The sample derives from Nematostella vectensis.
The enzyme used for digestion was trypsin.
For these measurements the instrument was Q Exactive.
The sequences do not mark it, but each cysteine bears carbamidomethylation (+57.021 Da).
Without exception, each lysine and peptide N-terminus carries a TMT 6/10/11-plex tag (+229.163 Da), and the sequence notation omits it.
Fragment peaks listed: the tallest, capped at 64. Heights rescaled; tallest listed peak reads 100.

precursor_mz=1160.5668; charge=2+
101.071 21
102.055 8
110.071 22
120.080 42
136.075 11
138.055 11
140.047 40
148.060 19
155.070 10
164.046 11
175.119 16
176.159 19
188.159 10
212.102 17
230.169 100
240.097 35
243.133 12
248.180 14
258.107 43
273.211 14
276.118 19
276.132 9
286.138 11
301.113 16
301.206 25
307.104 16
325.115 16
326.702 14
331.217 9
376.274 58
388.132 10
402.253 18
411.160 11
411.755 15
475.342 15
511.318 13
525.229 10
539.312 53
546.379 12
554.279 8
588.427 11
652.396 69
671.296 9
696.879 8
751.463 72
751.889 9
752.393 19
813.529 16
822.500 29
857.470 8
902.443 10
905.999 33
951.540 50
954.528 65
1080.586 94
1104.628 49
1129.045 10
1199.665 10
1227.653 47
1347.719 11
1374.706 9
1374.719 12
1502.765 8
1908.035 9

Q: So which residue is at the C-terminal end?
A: E, that is, glutamate.

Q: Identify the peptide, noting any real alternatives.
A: TAHLVAEEFFQQGDLEQE (near certain)

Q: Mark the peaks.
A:
mz,ion
101.071,imm. Q
102.055,imm. E
110.071,imm. H
120.080,imm. F
148.060,y1
230.169,cleaved tag
243.133,int. LE
258.107,y2-H2O
276.118,y2
276.132,int. FQ
286.138,int. GDL
301.113,int. QGD
331.217,b1
388.132,y3-NH3
402.253,b2
511.318,a3
539.312,b3
652.396,b4
751.463,b5
751.889,b11(2+)
822.500,b6
951.540,b7
1080.586,b8
1227.653,b9
1374.719,b10
1502.765,b11

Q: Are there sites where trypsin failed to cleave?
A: Zero.

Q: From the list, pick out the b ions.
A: b1, b2, b3, b4, b5, b6, b7, b8, b9, b10 and b11.